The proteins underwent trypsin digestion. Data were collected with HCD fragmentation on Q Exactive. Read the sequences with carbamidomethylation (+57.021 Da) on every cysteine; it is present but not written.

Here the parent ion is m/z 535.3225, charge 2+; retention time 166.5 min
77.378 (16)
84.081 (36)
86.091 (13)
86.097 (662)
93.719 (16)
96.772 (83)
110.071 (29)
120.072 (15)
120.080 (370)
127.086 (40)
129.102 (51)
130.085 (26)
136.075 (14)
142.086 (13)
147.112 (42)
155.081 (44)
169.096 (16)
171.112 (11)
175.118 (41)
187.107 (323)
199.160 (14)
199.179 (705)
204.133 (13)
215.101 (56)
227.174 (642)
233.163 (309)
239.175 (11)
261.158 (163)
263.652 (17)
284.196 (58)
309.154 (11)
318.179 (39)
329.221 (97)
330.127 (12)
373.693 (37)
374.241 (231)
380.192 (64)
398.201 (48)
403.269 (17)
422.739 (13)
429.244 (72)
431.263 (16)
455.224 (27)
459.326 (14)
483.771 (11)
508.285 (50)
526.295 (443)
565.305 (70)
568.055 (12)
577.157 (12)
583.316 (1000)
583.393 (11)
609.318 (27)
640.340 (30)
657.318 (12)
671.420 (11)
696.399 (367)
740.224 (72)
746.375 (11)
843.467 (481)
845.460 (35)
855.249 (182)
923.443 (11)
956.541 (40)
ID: LLFLGPPGAGK
Confidence in the match: moderate
Other candidates: LLFIGPPGAGK, very low; LIFLGPPGAGK, very low
The sequence fits with Ile and with Leu.
Identified fragments, assuming the first: 147.112 is y1 | 204.133 is y2 | 429.244 is y5 | 526.295 is y6 | 263.652 is y6^2 | 583.316 is y7 | 696.399 is y8 | 843.467 is y9 | 956.541 is y10 | 227.174 is b2 | 374.241 is b3 | 129.102 is y1-H2O | 130.085 is y1-NH3 | 187.107 is y2-NH3 | 199.179 is a2 | 127.086 is int GP-CO | 155.081 is int GP | 171.112 is int LG | 233.163 is int LF-CO | 261.158 is int LF | 309.154 is int GPPG | 318.179 is int FLG | 380.192 is int PPGAG | 431.263 is int LFLG | 84.081 is imm. K-NH3 | 86.097 is imm. L/I | 120.080 is imm. F